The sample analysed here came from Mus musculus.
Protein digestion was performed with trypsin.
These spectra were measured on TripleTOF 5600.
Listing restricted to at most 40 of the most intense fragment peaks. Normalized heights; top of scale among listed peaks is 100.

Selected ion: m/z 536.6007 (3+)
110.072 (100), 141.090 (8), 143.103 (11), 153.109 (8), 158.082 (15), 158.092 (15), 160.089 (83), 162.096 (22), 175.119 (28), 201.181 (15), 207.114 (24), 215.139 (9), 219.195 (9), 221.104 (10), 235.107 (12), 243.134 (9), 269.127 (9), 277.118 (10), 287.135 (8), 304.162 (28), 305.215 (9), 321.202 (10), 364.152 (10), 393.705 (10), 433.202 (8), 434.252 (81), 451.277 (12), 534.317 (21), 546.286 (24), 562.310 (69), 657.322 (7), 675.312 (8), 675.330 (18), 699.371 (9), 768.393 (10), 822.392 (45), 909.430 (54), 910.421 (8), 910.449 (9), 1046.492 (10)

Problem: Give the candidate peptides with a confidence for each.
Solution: [+304.2054]-EQHSFELEER (0.99)

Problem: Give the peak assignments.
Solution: 110.07: H immonium; 158.09: y1-NH3; 175.12: y1; 207.11: int SF-CO; 215.14: int EL-CO; 235.11: int SF; 243.13: int EL; 277.12: int FE; 287.14: y2-NH3; 304.16: y2; 364.15: int SFE; 393.71: b4^2+; 433.20: y3; 434.25: b1; 534.32: a2; 546.29: y4; 562.31: b2; 657.32: y5-H2O; 675.33: y5; 699.37: b3; 768.39: b4-H2O; 822.39: y6; 909.43: y7; 1046.49: y8

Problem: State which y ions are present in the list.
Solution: y1, y2, y3, y4, y5, y6, y7 and y8.

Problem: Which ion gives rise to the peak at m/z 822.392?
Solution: The ion at m/z 822.392 is y6, corresponding to the last 6 residues (FELEER), charge 1+.

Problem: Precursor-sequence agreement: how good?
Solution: The error is -5.7 ppm relative to the theoretical m/z of 536.6037.